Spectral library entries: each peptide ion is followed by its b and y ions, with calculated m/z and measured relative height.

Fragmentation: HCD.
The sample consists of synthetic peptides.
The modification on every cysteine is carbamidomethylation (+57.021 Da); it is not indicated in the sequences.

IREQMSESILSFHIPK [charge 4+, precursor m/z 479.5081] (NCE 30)
147.113 <11%> y1
244.166 <56%> y2
247.658 <2%> y4 2+
264.150 <9%> b4 2+
270.192 <6%> b2
321.192 <2%> y5 2+
329.671 <2%> b5 2+
357.250 <11%> y3
364.708 <7%> y6 2+
373.187 <9%> b6 2+
399.235 <9%> b3
421.250 <28%> y7 2+
477.792 <5%> y8 2+
494.309 <8%> y4
521.308 <22%> y9 2+
527.294 <100%> b4
585.830 <7%> y10 2+
629.346 <14%> y11 2+
641.377 <11%> y5
658.334 <28%> b5
728.409 <44%> y6
745.366 <12%> b6
841.493 <43%> y7
874.409 <5%> b7
954.577 <2%> y8
961.441 <5%> b8
1041.609 <8%> y9

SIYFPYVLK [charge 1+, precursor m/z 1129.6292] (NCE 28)
147.113 <2%> y1
201.123 <6%> b2
260.197 <4%> y2
359.265 <10%> y3
364.187 <31%> b3
511.255 <11%> b4
522.329 <2%> y4
608.308 <6%> b5
619.381 <100%> y5
766.450 <23%> y6
771.371 <9%> b6
870.440 <13%> b7
929.513 <15%> y7
983.524 <3%> b8
1042.597 <1%> y8

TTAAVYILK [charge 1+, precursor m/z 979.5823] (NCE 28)
147.113 <11%> y1
260.197 <21%> y2
274.140 <18%> b3
345.177 <58%> b4
373.281 <42%> y3
444.245 <93%> b5
536.344 <84%> y4
607.309 <100%> b6
635.413 <28%> y5
706.450 <19%> y6
720.393 <57%> b7
777.487 <20%> y7
833.477 <13%> b8

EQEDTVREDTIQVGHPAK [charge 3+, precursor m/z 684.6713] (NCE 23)
147.113 <4%> y1
258.108 <22%> b2
315.203 <34%> y3
368.709 <17%> y7 2+
425.251 <7%> y8 2+
475.775 <7%> y9 2+
509.283 <45%> y5
602.260 <13%> b10 2+
608.352 <44%> y6
658.802 <6%> b11 2+
722.831 <17%> b12 2+
725.394 <16%> y13 2+
736.410 <71%> y7
775.918 <16%> y14 2+
800.876 <6%> b14 2+
833.431 <49%> y15 2+
849.494 <7%> y8
869.406 <16%> b15 2+
897.953 <100%> y16 2+

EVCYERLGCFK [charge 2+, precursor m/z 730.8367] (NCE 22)
147.113 <21%> y1
229.118 <17%> b2
294.181 <24%> y2
389.149 <17%> b3
454.212 <11%> y3
511.233 <18%> y4
536.766 <3%> y8 2+
584.250 <6%> b9 2+
616.781 <100%> y9 2+
657.784 <5%> b10 2+
666.315 <66%> y10 2+
681.255 <7%> b5
780.419 <29%> y6
837.356 <10%> b6
950.440 <12%> b7
1007.461 <7%> b8
1072.524 <23%> y8
1167.492 <18%> b9
1232.555 <23%> y9
1314.561 <20%> b10

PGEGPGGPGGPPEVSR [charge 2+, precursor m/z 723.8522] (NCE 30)
155.081 <22%> b2
175.119 <16%> y1
262.151 <22%> y2
284.124 <38%> b3
341.146 <43%> b4
361.219 <21%> y3
438.198 <7%> b5
448.235 <14%> y9 2+
476.746 <5%> y10 2+
495.220 <10%> b6
552.241 <28%> b7
553.783 <56%> y12 2+
582.294 <57%> y13 2+
587.315 <10%> y5
646.815 <17%> y14 2+
675.326 <18%> y15 2+
684.367 <59%> y6
706.315 <16%> b9
741.389 <26%> y7
763.337 <14%> b10
798.410 <17%> y8
895.463 <100%> y9
952.485 <31%> y10
1009.506 <22%> y11
1086.485 <10%> b13
1106.559 <41%> y12
1163.580 <32%> y13
1185.553 <8%> b14
1272.585 <5%> b15
1292.623 <6%> y14
1349.644 <5%> y15

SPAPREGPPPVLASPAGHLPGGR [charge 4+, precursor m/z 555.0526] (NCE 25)
185.092 <15%> b2
256.129 <14%> b3
316.839 <3%> y10 3+
318.682 <3%> y6 2+
353.182 <3%> b4
382.712 <7%> y8 2+
386.215 <25%> y4
396.704 <54%> b8 2+
431.238 <31%> y9 2+
443.586 <7%> y14 3+
445.230 <56%> b9 2+
474.754 <28%> y10 2+
475.937 <21%> y15 3+
493.756 <29%> b10 2+
499.299 <7%> y5
508.288 <10%> y16 3+
510.273 <46%> y11 2+
527.295 <6%> y17 3+
543.291 <23%> b11 2+
566.815 <56%> y12 2+
573.637 <3%> b18 3+
599.833 <11%> b12 2+
611.332 <3%> b19 3+
616.349 <29%> y13 2+
635.351 <12%> b13 2+
654.694 <68%> y20 3+
664.875 <100%> y14 2+
678.373 <55%> y21 3+
678.867 <5%> b14 2+
695.347 <12%> b7
713.402 <33%> y15 2+
792.400 <9%> b8
859.952 <3%> b18 2+
861.469 <18%> y9
889.453 <4%> b9
948.501 <7%> y10
1019.538 <3%> y11
1085.574 <10%> b11